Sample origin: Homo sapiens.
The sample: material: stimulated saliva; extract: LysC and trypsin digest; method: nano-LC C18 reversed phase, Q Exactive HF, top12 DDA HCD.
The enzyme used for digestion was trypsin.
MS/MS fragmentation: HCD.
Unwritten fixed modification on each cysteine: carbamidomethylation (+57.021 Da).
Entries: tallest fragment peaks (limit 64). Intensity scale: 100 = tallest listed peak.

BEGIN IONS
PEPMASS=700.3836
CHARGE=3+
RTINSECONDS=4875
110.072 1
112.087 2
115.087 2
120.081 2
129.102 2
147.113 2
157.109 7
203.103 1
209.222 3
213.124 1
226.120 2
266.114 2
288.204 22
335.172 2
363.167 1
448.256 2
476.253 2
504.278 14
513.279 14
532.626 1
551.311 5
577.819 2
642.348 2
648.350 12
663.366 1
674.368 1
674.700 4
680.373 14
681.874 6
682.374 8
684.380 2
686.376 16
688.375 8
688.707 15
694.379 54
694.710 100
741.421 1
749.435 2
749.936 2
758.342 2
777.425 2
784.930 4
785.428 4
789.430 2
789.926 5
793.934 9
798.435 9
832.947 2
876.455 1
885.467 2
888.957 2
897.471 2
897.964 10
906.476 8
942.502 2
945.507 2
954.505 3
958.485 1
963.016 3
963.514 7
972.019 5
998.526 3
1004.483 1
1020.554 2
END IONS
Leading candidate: RQLDSIVGERGRLDSELR
Confidence in the match: good, 90%
Formula: C86H151N31O30; Theoretical neutral mass: 2098.1243 Da; Precursor mass error: +2.2 ppm; Matched intensity: 72%; Backbone bonds with an ion: 8 of 17; Observed mass: 2098.129 Da
Explained peaks: y2 at 288.204 | y4 at 504.278 | y8 at 945.507 | y9^2 at 551.311 | y14^2 at 793.934 | y17^2 at 972.019 | y17^3 at 648.350 | b4 at 513.279 | b9 at 998.526 | b10^2 at 577.819 | b12^2 at 684.380 | b14^2 at 798.435 | b16^2 at 906.476 | b17^2 at 963.016 | y1-H2O at 157.109 | y13-H2O^2 at 741.421 | y14-H2O^2 at 784.930 | y14-NH3^2 at 785.428 | y17-NH3^2 at 963.514 | b14-H2O^2 at 789.430 | b14-NH3^2 at 789.926 | b15-H2O^2 at 832.947 | b16-H2O^2 at 897.471 | b16-NH3^2 at 897.964 | b17-NH3^2 at 954.505 | precursor-H2O^3 at 694.379 | precursor-NH3^3 at 694.710 | imm. R-NH3 at 112.087